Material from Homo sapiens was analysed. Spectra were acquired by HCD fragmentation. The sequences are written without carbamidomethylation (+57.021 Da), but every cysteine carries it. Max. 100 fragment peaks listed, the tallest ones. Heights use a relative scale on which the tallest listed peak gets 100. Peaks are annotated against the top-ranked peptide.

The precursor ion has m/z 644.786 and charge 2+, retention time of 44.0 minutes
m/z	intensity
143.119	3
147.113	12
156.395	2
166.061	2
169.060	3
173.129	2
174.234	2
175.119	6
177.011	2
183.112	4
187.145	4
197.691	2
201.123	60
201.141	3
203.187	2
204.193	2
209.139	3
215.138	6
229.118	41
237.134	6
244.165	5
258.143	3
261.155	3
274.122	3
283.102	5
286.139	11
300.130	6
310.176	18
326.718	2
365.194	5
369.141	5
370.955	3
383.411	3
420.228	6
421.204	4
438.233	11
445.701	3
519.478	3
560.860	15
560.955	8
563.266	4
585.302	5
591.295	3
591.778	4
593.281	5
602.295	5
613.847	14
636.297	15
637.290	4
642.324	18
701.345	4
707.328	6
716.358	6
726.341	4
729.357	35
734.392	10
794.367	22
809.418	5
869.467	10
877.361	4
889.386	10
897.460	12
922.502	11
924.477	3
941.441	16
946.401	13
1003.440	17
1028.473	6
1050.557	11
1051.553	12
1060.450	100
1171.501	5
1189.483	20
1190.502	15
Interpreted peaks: 147.11 [y1], 310.18 [y2], 438.23 [y3], 585.30 [y4], 642.32 [y5], 729.36 [y6], 889.39 [y7], 946.40 [y8], 1060.45 [y10], 1189.48 [y11], 229.12 [b2], 286.14 [b3], 421.20 [y3-NH3], 201.12 [a2], 258.14 [a3]
Proposed sequence: VEGGGCSGFQYK
Assignment confidence: 0.99
Modified residues: only the fixed ones; Molecular formula: C55H81N15O19S; Calculated mass: 1287.5554 Da; Share of listed intensity explained: 50%; Bonds covered: 11 of 11; Source protein: Iron-sulfur cluster assembly 2 homolog, mitochondrial (ISCA2, Q86U28); Protein positions: 74-85; Taxon: Homo sapiens; Neutral mass: 1287.557 Da; Order not fixed by the main ion series: none